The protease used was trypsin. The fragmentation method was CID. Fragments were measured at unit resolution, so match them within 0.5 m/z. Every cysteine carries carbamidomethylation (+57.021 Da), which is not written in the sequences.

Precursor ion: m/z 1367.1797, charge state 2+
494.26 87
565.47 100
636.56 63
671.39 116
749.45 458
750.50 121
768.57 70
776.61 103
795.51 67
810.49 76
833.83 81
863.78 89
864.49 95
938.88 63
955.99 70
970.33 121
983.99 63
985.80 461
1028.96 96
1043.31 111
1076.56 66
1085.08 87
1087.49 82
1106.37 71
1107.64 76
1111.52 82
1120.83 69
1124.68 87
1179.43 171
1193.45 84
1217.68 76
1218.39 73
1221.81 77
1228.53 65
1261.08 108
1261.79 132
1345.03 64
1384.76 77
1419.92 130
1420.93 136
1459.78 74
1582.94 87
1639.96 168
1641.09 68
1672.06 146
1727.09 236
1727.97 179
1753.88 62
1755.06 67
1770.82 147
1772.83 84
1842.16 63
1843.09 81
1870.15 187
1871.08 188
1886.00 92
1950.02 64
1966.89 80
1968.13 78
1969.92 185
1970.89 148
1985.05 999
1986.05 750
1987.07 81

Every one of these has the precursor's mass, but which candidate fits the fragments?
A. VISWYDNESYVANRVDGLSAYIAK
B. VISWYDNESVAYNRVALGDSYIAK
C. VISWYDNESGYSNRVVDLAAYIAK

C fits best.

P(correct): 99%
Peaks accounted for:
m/z 494.26: y4
m/z 565.47: y5
m/z 636.56: y6
m/z 749.45: y7
m/z 864.49: y8
m/z 1419.92: y13
m/z 1582.94: y14
m/z 1639.96: y15
m/z 1727.09: y16
m/z 1969.92: y18
m/z 985.80: y18(2+)
m/z 1043.31: y19(2+)
m/z 1124.68: y20(2+)
m/z 1217.68: y21(2+)
m/z 1261.08: y22(2+)
m/z 1672.06: b14
m/z 1770.82: b15
m/z 1870.15: b16
m/z 1985.05: b17
m/z 1120.83: b20(2+)
m/z 1076.56: b9-18
m/z 1384.76: b12-17
m/z 1753.88: b15-17
m/z 1966.89: b17-18
m/z 750.50: y7 M+1
m/z 1420.93: y13 M+1
m/z 1641.09: y15 M+1
m/z 1727.97: y16 M+1
m/z 1755.06: b15-17 M+1
m/z 1871.08: b16 M+1
m/z 1970.89: y18 M+1
m/z 1986.05: b17 M+1